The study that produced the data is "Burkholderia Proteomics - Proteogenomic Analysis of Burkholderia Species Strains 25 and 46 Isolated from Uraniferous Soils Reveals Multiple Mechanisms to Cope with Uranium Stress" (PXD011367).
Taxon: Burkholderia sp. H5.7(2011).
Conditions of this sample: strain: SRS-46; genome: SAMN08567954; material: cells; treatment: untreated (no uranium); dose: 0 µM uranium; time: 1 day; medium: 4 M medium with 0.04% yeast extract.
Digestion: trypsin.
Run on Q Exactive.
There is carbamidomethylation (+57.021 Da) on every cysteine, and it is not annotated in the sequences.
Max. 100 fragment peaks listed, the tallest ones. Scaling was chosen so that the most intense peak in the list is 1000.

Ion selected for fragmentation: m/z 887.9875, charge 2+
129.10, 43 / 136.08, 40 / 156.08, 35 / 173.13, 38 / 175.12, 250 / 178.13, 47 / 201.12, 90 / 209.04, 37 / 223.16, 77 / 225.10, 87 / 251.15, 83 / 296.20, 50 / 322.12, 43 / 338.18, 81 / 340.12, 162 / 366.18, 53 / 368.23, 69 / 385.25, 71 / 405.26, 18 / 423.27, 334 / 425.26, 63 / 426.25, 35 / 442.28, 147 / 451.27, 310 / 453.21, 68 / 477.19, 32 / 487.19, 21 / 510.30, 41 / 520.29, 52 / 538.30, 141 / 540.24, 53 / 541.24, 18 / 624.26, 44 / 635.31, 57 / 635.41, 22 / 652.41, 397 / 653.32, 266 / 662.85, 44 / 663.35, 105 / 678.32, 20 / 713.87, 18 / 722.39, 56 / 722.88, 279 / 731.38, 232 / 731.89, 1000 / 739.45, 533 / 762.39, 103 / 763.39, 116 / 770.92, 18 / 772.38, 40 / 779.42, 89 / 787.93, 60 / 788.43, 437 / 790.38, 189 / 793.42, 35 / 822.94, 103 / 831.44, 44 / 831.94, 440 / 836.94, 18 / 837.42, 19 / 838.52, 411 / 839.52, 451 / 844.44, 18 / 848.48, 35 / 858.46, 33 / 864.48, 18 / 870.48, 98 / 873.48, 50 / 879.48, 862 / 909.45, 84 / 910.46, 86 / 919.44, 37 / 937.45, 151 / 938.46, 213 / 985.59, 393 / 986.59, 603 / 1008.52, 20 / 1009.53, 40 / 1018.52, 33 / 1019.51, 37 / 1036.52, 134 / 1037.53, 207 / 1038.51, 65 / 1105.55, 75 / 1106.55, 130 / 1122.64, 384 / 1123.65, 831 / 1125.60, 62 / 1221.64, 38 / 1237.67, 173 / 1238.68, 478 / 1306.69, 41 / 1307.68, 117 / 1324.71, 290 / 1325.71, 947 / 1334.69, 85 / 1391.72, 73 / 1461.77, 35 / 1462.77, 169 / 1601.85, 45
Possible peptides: not identified
Observed mass: 1773.960 Da